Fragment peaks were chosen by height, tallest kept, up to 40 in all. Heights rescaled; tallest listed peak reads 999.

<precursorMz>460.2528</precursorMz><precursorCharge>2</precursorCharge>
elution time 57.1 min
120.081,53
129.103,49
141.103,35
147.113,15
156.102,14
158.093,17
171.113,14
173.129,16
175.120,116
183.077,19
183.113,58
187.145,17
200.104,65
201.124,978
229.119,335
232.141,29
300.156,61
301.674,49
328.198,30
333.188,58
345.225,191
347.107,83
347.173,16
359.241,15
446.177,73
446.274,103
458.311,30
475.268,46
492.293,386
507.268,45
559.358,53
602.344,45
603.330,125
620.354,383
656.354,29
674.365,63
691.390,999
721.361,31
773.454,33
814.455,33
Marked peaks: 175.120 y1 +R, 345.225 y3 +GI, 492.293 y4 +F, 620.354 y5 +Q, 691.390 y6 +A, 229.119 b2 +DL, 300.156 b3 +A, 158.093 y1-NH3, 328.198 y3-NH3, 475.268 y4-NH3, 603.330 y5-NH3, 674.365 y6-NH3, 201.124 a2, 171.113 internal GI, 200.104 internal AQ, 347.173 internal AQF, 120.081 imm(F)
Top candidate: DLAQFGIR (confidence 0.99)
Modifications: none
Chemical formula: C41H66N12O12
Theoretical neutral mass: 918.4923 Da
Mass error: -1.4 ppm
Intensity explained: 81%
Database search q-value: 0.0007

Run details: The proteins had been digested by trypsin. Mass spectrometer Q Exactive, fragmentation HCD.